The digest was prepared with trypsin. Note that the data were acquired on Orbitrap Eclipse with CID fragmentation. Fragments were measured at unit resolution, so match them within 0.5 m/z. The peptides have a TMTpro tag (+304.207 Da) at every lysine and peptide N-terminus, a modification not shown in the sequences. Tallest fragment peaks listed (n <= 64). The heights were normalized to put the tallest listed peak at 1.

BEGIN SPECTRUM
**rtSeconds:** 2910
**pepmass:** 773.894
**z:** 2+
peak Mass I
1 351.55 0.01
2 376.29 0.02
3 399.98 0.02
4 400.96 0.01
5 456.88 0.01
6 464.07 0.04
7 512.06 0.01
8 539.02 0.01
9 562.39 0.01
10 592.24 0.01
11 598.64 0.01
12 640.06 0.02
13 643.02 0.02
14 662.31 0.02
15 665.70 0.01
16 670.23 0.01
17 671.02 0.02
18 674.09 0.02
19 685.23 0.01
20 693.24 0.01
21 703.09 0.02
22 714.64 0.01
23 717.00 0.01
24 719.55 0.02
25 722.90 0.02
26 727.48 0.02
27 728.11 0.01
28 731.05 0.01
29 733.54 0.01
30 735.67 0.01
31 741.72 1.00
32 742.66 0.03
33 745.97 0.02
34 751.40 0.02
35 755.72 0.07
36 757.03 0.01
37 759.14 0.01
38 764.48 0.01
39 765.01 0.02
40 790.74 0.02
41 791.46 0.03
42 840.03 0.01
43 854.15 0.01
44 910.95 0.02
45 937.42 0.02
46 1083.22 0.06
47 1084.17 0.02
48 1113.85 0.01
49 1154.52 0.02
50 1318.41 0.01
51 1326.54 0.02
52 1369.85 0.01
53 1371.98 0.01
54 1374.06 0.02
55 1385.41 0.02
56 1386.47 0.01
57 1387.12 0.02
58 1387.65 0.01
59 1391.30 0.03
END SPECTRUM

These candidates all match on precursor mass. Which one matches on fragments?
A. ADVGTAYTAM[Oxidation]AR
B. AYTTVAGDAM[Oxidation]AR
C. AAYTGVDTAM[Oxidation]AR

B, peptide AYTTVAGDAM[Oxidation]AR. Matched b and y ions by option: 6 for A, 8 for B and 5 for C.

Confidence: highly likely
Annotated peaks:
464.07 y4
741.72 b4
1083.22 b8
765.01 p-H2O²⁺
742.66 b4 13C
1084.17 b8 13C